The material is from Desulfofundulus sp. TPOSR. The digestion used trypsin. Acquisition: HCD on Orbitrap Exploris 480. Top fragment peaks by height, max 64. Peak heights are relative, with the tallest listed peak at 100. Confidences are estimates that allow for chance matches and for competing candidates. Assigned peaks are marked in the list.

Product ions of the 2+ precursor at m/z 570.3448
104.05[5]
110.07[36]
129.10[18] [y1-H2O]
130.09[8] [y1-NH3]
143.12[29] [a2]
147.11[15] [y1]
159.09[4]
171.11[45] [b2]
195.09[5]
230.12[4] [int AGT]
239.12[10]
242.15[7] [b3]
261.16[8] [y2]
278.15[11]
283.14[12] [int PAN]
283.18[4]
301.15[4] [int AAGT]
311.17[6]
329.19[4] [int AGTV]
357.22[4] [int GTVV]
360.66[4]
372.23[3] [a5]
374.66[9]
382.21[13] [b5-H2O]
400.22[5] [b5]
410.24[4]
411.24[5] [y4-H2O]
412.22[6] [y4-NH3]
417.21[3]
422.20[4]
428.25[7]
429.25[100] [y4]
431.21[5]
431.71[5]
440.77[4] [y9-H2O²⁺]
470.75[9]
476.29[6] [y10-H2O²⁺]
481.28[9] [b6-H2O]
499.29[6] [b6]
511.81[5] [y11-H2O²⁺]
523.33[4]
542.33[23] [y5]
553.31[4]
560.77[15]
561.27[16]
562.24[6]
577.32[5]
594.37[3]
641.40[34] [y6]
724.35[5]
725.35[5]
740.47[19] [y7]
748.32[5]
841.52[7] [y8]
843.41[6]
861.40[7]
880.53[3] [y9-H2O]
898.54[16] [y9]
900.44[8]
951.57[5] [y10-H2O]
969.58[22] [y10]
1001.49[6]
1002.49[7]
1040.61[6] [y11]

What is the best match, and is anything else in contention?
#1 VAAGTVVIPANK (almost certain, 99%)

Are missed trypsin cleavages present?
Count: 0.

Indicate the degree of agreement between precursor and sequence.
Against the calculated m/z of 570.3428, the error is +3.5 ppm.

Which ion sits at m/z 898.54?
m/z 898.54, ion y9, the last 9 residues (GTVVIPANK), charge 1+.